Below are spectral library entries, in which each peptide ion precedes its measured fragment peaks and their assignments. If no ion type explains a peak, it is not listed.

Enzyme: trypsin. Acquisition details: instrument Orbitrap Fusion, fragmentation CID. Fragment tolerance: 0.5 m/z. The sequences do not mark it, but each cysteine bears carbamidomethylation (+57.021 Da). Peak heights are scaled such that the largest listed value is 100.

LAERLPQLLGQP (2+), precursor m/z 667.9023
583.44 15 b_5
610.36 100 b_11^2
659.13 22 p-H2O^2
808.51 9 b_7
1034.71 21 b_9
1035.69 10 b_9 13C
Probability correct: 99%

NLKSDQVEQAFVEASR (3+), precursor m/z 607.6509
333.22 16 y_3
454.45 17 y_8^2
457.82 22 b_8^2
462.28 54 y_4
521.93 41 b_9^2
557.48 100 b_10^2
561.37 63 y_5
562.33 16 y_5 13C
568.66 11 y_10^2
631.10 44 b_11^2
680.59 42 b_12^2
686.43 15 b_6
708.40 78 y_6
709.36 28 y_6 13C
744.83 17 b_13^2
762.43 23 y_7-NH3
779.38 28 y_7
780.59 37 b_14^2
785.45 21 b_7
824.13 12 b_15^2
907.48 15 y_8
Probability correct: 99%

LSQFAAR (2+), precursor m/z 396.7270
173.14 11 a_2
175.18 4 y_1
201.14 24 b_2
246.13 12 y_2
296.77 54 y_5^2
311.22 12 b_3-H2O
317.23 25 y_3
329.19 9 b_3
340.35 10 y_6^2
387.90 100 p-H2O^2
448.23 3 a_4
464.29 66 y_4
465.30 19 y_4 13C
476.26 11 b_4
477.26 2 b_4 13C
547.26 5 b_5
548.26 2 b_5 13C
575.30 3 y_5-NH3
592.35 74 y_5
593.33 27 y_5 13C
618.48 2 b_6
661.44 3 y_6-H2O
662.29 3 y_6-NH3
679.35 21 y_6
680.38 10 y_6 13C
Probability correct: 99%

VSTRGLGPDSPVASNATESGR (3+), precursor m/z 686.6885
448.22 32 y_4
525.45 30 b_11-H2O^2
534.27 35 b_11^2
544.98 82 y_11^2
549.27 87 y_5
550.31 36 y_5 13C
583.82 62 b_12^2
610.56 32 b_13-H2O^2
614.43 33 b_6
619.50 99 b_13^2
663.02 45 b_14^2
720.16 45 b_15^2
821.37 100 y_8
822.38 52 y_8 13C
870.59 42 b_18^2
892.43 96 y_9
893.43 46 y_9 13C
970.47 50 b_10
971.50 36 b_10 13C
Probability correct: 99%